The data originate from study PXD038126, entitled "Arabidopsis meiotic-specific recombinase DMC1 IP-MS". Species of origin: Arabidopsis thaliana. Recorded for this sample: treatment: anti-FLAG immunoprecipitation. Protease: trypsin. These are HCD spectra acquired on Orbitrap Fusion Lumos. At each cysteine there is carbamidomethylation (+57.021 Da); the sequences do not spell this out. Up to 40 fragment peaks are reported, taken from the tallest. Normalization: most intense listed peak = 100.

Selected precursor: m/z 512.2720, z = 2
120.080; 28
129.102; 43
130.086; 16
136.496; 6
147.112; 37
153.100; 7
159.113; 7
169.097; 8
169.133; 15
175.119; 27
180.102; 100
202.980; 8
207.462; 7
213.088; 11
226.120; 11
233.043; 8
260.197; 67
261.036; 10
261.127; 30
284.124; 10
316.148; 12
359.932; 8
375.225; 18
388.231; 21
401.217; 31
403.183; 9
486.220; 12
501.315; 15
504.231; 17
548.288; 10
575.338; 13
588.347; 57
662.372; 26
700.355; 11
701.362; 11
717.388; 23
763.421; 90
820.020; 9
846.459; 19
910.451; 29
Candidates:
#1 IM(+15.99)TSTVDIK (0.99)
Chemical formula: C43H78N10O16S
Bonds covered: 7 of 8
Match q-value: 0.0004
Residues whose order the peaks leave open: T5-V6
Ions assigned:
y1: 147.112
y2: 260.197
y3: 375.225
y5: 575.338
y6: 662.372
y7: 763.421
y8: 910.451
b2: 261.127
y1-18: 129.102
y1-17: 130.086
y8-64: 846.459
b7-64: 700.355
int. TVD: 316.148
int. STVD: 403.183